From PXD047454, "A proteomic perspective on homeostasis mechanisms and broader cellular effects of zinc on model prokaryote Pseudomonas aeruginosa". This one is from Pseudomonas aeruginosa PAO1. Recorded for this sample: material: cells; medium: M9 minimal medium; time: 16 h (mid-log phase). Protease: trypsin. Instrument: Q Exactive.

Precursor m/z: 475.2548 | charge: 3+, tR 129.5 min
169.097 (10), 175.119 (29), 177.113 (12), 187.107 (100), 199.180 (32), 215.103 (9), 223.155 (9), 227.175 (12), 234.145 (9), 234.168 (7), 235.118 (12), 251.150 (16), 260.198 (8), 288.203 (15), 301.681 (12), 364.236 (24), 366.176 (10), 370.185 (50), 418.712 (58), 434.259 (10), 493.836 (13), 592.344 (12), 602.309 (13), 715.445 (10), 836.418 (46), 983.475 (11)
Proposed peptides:
- DVILFPHMRPQA (0.90)
PTMs: none
Precursor mass error: -1.1 ppm
Intensity explained: 62%
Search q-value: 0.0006
Observed mass: 1422.743 Da
Assigned peaks:
m/z 602.31: y5
m/z 370.19: y6^2
m/z 836.42: y7
m/z 418.71: y7^2
m/z 983.48: y8
m/z 215.10: b2
m/z 187.11: a2
m/z 199.18: IL-CO internal
m/z 227.18: IL internal
m/z 235.12: PH internal